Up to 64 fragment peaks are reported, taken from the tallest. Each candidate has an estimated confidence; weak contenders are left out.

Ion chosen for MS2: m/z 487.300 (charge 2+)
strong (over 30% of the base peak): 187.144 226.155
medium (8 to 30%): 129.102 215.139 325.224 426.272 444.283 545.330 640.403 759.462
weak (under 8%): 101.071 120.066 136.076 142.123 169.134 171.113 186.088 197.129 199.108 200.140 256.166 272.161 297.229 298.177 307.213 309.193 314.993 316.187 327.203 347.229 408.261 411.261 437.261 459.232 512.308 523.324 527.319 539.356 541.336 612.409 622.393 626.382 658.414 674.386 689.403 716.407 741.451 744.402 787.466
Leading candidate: TITLTPKVT [0.99]
Modifications: none
Molecular formula: C44H80N10O14
Calculated mass: 972.5855 Da
Matched intensity: 83%
Precursor neutral mass: 972.585 Da
Termini: one end was not made by the enzyme
Residues whose order the peaks leave open: T1-I2, K7-V8
Peak labels: a2 187.14, internal PK 226.16, y4 444.28, b2 215.14, internal PKV 325.22, y6-H2O 640.40, y4-H2O 426.27, y5 545.33, y7 759.46, internal TPK 327.20, b3 316.19, b3-H2O 298.18, y3 347.23, y7-H2O 741.45, internal TPK-H2O 309.19, y1 120.07, b2-H2O 197.13, y5-H2O 527.32, b5-H2O 512.31, b4-H2O 411.26, internal TP 199.11, y6 658.41, internal TP-CO 171.11

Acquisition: Sampled organism(s): Caenorhabditis elegans. The sample: strain: syp-4::ha(ie29); gfp::cosa-1(meIs8); genotype: HA-tagged SYP-4, GFP-tagged COSA-1; material: meiotic nuclei from germline; time: young adult (48 hours after L1); medium: peptone-enriched nematode growth medium with E. coli OP50; treatment: bait: anti-HA antibody (SYP-4::HA); extract: anti-HA immunoprecipitation, in-gel digestion. The proteins were cleaved with chymotrypsin.